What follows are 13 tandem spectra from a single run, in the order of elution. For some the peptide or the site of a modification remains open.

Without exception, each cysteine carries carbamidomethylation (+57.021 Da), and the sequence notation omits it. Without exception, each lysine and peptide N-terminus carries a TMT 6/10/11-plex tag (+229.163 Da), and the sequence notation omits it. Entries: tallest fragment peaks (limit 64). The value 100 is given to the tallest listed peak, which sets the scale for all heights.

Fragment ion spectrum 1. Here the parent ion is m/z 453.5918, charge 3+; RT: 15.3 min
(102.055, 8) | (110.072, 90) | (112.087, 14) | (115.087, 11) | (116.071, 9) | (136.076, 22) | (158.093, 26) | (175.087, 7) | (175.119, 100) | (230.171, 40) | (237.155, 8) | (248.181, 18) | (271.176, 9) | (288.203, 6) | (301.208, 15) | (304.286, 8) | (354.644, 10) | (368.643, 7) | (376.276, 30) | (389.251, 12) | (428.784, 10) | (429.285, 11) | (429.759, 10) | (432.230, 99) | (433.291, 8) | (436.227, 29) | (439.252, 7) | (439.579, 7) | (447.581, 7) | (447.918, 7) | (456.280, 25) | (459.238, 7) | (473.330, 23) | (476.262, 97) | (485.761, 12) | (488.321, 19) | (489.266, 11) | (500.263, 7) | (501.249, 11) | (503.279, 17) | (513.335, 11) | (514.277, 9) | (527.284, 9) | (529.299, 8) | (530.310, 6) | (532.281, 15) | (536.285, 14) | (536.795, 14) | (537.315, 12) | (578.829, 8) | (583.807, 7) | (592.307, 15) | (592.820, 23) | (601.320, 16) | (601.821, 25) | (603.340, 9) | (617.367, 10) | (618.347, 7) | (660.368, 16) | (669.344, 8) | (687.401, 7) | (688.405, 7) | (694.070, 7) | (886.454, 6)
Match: SRPEGDVTLR
Match confidence: 99%
PTMs: only the fixed ones
Share of listed intensity explained: 32%
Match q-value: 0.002
Fragment ions: imm(E) 102.055, imm(R-NH3) 112.087, y(1)-NH3 158.093, y(1) 175.119, tag ion 230.171, b(2)++ 237.155, y(2)-NH3 271.176, y(2) 288.203, y(3) 389.251, b(6)++ 436.227, parent-NH3+++ 447.918, b(2)-NH3 456.280, b(7)++ 485.761, y(4) 488.321, b(8)-H2O++ 527.284, b(8)++ 536.285, y(5) 603.340, y(6) 660.368

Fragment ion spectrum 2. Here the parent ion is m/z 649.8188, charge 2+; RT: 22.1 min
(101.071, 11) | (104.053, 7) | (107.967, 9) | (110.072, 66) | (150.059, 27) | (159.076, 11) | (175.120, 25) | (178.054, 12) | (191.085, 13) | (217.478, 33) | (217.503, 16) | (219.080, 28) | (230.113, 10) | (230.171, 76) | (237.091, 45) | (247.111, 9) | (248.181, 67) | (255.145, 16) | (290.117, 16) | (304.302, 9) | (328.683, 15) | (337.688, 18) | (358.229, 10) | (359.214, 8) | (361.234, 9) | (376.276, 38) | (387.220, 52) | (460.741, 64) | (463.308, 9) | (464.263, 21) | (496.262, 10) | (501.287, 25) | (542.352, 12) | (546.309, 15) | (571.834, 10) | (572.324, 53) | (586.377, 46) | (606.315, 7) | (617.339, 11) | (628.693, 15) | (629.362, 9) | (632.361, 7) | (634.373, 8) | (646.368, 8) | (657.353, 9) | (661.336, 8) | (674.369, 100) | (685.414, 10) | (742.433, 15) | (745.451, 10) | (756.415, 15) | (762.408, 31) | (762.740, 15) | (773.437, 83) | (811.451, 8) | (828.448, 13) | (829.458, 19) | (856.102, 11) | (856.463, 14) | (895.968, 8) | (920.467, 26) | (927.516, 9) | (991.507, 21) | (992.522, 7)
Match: QSTQVM(ox)AASM
Match confidence: 99%
PTMs: oxidation on M6
Share of listed intensity explained: 35%
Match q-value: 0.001
Species: Rattus norvegicus
Fragment ions: imm(Q) 101.071, imm(M) 104.053, y(1) 150.059, y(2)-H2O 219.080, int(AAS) 230.113, tag ion 230.171, y(2) 237.091, y(3)-H2O 290.117, b(1) 358.229, b(3) 546.309, b(4) 674.369, b(5)-NH3 756.415, b(5) 773.437, b(6) 920.467, b(7)-CH4SO 927.516, b(7) 991.507

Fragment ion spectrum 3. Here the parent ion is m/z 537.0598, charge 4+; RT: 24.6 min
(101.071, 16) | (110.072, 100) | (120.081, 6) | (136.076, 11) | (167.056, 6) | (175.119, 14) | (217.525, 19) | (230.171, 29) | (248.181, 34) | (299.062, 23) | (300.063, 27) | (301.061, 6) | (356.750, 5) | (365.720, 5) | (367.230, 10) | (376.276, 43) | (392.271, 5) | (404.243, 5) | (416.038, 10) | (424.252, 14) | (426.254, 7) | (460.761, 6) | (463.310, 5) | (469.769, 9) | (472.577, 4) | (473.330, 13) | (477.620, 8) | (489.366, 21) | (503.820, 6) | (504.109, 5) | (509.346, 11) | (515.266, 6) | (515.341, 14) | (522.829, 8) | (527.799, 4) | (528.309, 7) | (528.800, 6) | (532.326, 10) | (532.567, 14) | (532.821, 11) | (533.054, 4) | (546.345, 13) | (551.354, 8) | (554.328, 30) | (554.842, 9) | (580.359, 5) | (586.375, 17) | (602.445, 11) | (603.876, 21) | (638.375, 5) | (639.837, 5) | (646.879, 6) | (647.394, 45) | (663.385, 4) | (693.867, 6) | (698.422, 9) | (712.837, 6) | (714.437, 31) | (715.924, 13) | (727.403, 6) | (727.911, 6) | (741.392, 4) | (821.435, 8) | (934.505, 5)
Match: HIAFHQEQGHQLLK isolated at M+1
Match confidence: 70%
Fragment ions: imm(Q) 101.071, imm(H) 110.072, imm(F) 120.081, tag ion 230.171, b(1) 367.230, y(1) 376.276, y(2) 489.366, b(3) 551.354, y(3) 602.445, b(4) 698.422

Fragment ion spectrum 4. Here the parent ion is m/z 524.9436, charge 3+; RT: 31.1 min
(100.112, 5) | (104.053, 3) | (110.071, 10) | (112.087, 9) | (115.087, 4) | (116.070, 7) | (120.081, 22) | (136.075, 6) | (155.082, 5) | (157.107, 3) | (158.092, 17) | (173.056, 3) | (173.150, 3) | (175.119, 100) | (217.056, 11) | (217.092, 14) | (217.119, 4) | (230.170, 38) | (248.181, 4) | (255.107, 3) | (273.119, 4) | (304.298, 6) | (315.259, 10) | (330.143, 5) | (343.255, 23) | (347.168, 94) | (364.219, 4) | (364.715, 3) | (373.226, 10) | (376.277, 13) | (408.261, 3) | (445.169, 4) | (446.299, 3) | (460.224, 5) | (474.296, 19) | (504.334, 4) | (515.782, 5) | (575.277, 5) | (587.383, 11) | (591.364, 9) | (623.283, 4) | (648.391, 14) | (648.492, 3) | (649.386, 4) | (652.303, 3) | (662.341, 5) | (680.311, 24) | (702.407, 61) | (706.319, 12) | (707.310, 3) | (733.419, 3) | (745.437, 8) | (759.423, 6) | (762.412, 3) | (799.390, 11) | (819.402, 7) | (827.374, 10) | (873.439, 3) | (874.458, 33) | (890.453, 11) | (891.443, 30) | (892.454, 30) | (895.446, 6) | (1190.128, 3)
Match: DDYGFPGSQK isolated at M+1
Match confidence: 99%
PTMs: only the fixed ones
Share of listed intensity explained: 22%
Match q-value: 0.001
Fragment ions: imm(F) 120.081, imm(Y) 136.075, tag ion 230.170, y(5)-H2O++ 364.219, y(5)-NH3++ 364.715, y(5)++ 373.226, y(1) 376.277, b(2) 460.224, y(2) 504.334, y(3) 591.364, b(3) 623.283, y(4) 648.391, b(4) 680.311, y(5) 745.437, b(5) 827.374

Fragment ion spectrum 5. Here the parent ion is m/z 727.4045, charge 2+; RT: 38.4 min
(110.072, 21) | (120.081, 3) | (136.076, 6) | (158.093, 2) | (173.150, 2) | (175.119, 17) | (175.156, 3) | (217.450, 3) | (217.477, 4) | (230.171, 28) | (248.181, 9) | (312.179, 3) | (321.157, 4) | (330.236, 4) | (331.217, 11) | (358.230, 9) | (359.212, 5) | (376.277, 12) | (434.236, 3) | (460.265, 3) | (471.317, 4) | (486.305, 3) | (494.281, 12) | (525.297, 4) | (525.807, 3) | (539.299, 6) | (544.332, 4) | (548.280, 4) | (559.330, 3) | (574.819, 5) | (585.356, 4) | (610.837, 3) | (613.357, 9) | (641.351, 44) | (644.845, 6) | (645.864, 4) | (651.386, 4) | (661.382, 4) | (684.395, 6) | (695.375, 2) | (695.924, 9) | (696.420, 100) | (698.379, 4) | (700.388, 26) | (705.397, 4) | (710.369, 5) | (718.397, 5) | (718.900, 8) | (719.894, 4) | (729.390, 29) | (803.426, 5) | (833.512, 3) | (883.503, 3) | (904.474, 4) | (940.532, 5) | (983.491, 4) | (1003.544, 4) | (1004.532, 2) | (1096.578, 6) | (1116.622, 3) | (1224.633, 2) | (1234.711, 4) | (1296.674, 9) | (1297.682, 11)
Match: QINW(diox)TVLYR
Match confidence: 90%
PTMs: dioxidation on W4
Share of listed intensity explained: 22%
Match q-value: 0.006
Fragment ions: imm(Y) 136.076, y(1)-NH3 158.093, y(1) 175.119, tag ion 230.171, y(2)-NH3 321.157, a(1) 330.236, b(1) 358.230, y(3)-NH3 434.236, b(2) 471.317, b(3) 585.356, y(5) 651.386, parent-H2O++ 718.397, parent-H2O++ M+1 718.900, b(4) 803.426, b(5) 904.474, y(7) 983.491, b(6) 1003.544, y(8) 1096.578, b(7) 1116.622

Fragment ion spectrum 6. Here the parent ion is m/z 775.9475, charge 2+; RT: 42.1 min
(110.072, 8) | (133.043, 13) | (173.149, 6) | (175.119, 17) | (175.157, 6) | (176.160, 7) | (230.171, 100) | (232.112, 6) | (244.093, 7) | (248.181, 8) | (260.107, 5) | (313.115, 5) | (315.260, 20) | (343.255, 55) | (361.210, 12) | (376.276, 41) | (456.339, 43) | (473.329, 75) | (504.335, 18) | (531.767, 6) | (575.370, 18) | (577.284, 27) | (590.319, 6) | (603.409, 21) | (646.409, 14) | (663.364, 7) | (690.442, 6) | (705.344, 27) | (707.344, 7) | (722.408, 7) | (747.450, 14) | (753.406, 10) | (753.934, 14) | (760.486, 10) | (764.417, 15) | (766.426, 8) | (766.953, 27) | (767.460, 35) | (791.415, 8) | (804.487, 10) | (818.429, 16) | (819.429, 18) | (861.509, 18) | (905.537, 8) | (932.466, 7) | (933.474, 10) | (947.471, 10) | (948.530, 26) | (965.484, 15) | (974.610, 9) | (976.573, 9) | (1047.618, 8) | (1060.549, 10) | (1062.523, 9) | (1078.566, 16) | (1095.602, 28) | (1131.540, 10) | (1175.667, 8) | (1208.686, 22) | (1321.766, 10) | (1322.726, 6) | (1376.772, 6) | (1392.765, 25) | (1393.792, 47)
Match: MTDLTSSIPK
Match confidence: 99%
PTMs: only the fixed ones
Share of listed intensity explained: 30%
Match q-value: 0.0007
Species: Rattus norvegicus
Fragment ions: tag ion 230.171, b(1) 361.210, y(1) 376.276, y(2) 473.329, b(3) 577.284, y(5) 760.486, b(5) 791.415, b(7)-H2O 947.471, b(7) 965.484, y(7) 974.610, b(8)-H2O 1060.549, b(8) 1078.566

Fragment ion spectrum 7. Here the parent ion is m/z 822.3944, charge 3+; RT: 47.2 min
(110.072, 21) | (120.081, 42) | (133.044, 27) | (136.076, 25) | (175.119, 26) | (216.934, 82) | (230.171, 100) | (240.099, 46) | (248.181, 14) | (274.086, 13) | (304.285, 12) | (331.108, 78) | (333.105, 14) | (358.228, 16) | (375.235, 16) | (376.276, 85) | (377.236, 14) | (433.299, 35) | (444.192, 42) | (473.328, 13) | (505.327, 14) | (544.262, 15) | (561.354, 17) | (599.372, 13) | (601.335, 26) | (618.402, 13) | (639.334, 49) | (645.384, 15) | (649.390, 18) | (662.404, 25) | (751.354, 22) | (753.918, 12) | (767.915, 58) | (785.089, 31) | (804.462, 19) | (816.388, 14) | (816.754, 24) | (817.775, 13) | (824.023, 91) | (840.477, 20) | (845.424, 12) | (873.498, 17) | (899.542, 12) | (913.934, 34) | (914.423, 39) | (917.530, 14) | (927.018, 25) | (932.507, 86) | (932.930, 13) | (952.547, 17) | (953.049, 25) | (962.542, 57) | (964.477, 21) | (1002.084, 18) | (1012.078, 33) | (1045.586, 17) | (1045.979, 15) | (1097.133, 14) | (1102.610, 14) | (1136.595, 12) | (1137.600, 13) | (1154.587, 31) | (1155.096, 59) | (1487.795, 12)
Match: FFDHSGTLVMDAYEPEISR plus a sodium ion in place of a proton (+21.982 Da), site not determined
Match confidence: 35%
Fragment ions: imm(H) 110.072, imm(F) 120.081, imm(Y) 136.076, y(1) 175.119, tag ion 230.171, y(3) 375.235, b(1) 377.236, y(5) 601.335, b(3) 639.334, b(11)++ 751.354, parent-H2O+++ 816.388, b(5)-H2O 845.424, y(16)++ 913.934, b(14)++ 932.930, y(8) 964.477, b(16)++ 1045.979

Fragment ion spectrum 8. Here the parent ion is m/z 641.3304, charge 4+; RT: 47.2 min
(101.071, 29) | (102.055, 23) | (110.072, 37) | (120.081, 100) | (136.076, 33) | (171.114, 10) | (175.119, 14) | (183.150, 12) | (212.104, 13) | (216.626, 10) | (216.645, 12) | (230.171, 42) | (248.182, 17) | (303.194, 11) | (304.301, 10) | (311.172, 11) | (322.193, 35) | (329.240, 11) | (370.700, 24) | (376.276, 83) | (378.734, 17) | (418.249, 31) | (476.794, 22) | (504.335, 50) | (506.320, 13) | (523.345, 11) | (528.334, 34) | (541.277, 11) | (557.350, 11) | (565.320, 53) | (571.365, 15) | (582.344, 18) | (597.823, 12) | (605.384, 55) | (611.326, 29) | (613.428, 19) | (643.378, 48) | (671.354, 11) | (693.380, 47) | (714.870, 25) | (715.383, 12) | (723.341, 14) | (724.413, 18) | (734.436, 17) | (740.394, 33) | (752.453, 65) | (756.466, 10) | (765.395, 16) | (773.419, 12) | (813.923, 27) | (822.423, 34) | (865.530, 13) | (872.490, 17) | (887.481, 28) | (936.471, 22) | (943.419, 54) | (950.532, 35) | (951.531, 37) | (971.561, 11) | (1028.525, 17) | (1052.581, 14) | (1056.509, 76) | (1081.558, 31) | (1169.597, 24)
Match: TSFQENPTSFLGHYLHEVAR
Match confidence: 99%
PTMs: only the fixed ones
Share of listed intensity explained: 39%
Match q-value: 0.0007
Species: Rattus norvegicus
Fragment ions: imm(Q) 101.071, imm(E) 102.055, imm(H) 110.072, imm(F) 120.081, imm(Y) 136.076, y(1) 175.119, tag ion 230.171, b(2) 418.249, y(9)++ 541.277, b(3) 565.320, y(10)++ 597.823, y(5) 611.326, y(11)++ 671.354, b(4) 693.380, y(12)++ 714.870, y(6) 724.413, y(13)++ 765.395, y(14)++ 813.923, b(5) 822.423, y(7) 887.481, b(6) 936.471, y(9) 1081.558

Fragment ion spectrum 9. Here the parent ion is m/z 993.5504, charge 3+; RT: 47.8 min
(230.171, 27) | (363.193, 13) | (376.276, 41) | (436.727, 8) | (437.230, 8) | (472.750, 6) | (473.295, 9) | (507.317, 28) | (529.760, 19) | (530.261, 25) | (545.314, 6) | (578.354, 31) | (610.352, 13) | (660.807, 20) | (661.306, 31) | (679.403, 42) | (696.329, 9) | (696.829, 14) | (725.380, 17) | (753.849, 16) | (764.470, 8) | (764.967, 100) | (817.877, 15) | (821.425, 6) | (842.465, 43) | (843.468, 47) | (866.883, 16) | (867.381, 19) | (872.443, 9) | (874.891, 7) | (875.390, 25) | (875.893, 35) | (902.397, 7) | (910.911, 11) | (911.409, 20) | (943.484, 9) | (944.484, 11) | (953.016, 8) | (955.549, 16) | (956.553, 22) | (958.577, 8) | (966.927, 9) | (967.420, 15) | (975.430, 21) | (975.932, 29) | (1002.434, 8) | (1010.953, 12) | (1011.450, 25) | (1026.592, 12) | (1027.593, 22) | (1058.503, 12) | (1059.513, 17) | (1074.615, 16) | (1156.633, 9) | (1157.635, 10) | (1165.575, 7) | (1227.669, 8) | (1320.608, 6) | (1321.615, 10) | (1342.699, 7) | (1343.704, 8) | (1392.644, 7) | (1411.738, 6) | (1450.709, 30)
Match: SVEFECLALGDPKPQVTWSK
Match confidence: 70%
Fragment ions: tag ion 230.171, y(1) 376.276, b(3) 545.314, y(9)++ 764.967, b(5) 821.425, b(13)++ 953.016, y(7) 1074.615, b(17)-H2O++ 1156.633, b(8) 1165.575, b(11) 1450.709

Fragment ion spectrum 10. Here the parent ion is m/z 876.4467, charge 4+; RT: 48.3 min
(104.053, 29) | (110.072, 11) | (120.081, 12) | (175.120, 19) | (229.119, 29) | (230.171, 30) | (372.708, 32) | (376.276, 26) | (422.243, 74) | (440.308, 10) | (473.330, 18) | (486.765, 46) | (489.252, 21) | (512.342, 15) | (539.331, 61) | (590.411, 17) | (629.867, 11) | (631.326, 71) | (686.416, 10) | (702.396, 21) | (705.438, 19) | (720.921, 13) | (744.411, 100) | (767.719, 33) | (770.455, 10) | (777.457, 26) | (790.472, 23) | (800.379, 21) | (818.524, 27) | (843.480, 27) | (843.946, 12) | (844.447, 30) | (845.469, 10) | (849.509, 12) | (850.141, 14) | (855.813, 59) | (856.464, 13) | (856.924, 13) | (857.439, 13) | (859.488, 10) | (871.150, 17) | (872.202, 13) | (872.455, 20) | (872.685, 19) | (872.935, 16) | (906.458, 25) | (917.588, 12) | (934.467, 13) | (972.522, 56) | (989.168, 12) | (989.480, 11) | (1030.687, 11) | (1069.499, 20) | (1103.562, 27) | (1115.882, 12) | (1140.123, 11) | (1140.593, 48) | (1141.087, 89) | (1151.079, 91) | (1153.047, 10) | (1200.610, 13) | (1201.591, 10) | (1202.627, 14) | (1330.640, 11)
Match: SGDAAIVEMVPGKPMCVESFSQYPPLGR and a sodium ion in place of a proton (+21.982 Da), position not fixed by the fragments
Match confidence: 40%
Fragment ions: imm(M) 104.053, imm(F) 120.081, y(1) 175.120, tag ion 230.171, b(3) 489.252, int(PGK) 512.342, y(5) 539.331, b(5) 631.326, y(6) 702.396, b(6) 744.411, y(18)+++ 767.719, b(7) 843.480, b(8) 972.522, b(9) 1103.562, y(18)++ 1151.079, y(19)++ 1200.610, b(10) 1202.627, y(21)++ 1330.640

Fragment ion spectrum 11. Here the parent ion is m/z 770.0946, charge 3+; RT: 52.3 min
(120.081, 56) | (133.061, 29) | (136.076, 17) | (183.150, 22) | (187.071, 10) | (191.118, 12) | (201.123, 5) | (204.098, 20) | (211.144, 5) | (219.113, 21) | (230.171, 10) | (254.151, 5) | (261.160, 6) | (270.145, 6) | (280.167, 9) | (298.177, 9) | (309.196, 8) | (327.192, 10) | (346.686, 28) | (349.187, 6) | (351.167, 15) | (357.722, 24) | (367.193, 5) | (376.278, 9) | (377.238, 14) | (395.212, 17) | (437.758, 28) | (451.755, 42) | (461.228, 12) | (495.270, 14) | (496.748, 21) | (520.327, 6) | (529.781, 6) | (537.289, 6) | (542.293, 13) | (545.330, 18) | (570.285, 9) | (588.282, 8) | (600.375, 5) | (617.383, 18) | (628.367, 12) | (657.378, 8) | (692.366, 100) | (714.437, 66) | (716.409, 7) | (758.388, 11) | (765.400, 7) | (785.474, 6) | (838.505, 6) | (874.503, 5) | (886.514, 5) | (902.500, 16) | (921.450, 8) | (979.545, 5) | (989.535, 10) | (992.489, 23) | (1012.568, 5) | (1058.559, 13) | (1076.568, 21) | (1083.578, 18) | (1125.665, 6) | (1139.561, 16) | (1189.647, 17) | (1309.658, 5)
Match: ENN(deam)AVYAFLGLTAPPGSK
Match confidence: 55%
Next best: EN(deam)NAVYAFLGLTAPPGSK (confidence 45%)
Fragment ions under the best match: imm(F) 120.081, imm(Y) 136.076, tag ion 230.171, int(TAP) 270.145, y(4)++ 309.196, y(5)++ 357.722, y(1) 376.278, y(3) 520.327, b(3) 588.282, y(4) 617.383, y(5) 714.437, b(5) 758.388, y(6) 785.474, y(7) 886.514, b(6) 921.450, b(7) 992.489, b(8) 1139.561, b(10) 1309.658

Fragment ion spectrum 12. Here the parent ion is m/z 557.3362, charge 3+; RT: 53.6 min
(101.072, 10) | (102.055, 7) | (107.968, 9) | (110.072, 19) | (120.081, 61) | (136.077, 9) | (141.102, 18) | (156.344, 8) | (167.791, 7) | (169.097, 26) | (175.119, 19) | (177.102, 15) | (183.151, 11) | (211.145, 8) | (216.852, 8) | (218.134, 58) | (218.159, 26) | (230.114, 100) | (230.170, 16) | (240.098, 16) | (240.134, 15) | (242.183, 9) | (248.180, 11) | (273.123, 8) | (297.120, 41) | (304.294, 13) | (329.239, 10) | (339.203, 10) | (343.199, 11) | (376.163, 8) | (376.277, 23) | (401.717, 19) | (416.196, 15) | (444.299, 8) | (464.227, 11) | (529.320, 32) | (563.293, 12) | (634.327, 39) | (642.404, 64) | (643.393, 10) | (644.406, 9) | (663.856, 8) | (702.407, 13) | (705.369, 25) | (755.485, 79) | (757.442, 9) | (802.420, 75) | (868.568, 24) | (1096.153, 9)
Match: VAELLLPAAVAW(diox)R
Match confidence: 90%
PTMs: dioxidation on W12
Share of listed intensity explained: 43%
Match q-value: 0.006
Species: Rattus norvegicus
Fragment ions: imm(E) 102.055, y(1) 175.119, tag ion 230.170, int(PAA) 240.134, b(1) 329.239, int(PAAV) 339.203, y(2)-NH3 376.163, y(7)++ 401.717, y(3) 464.227, b(3) 529.320, y(4) 563.293, y(5) 634.327, b(4) 642.404, y(6) 705.369, b(5) 755.485, y(7) 802.420, b(6) 868.568

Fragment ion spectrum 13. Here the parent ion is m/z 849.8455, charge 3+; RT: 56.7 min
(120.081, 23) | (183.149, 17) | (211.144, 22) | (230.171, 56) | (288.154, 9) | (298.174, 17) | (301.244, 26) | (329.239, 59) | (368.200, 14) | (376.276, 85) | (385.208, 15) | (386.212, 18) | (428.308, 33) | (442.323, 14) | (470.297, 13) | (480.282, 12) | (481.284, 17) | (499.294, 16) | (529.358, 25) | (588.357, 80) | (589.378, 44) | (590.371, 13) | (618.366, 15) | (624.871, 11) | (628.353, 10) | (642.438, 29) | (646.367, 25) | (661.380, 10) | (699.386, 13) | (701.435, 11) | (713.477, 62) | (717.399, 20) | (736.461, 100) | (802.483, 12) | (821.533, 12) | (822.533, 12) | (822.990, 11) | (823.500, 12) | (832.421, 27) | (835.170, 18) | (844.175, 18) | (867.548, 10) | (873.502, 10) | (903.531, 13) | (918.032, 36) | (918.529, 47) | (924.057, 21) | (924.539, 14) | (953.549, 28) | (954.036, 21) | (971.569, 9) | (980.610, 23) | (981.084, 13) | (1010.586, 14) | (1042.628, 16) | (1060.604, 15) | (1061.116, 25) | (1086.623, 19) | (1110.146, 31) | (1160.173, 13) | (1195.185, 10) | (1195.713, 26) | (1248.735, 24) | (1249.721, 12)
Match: not identified

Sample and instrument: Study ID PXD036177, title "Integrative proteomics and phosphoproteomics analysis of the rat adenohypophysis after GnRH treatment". Sampled organism(s): Rattus norvegicus. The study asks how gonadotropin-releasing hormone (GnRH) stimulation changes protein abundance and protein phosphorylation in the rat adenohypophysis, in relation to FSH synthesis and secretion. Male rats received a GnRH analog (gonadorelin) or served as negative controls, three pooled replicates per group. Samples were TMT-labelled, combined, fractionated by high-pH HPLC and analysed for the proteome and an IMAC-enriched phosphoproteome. Protein digestion was performed with trypsin. Precursors were fragmented using HCD; instrument: Q Exactive HF.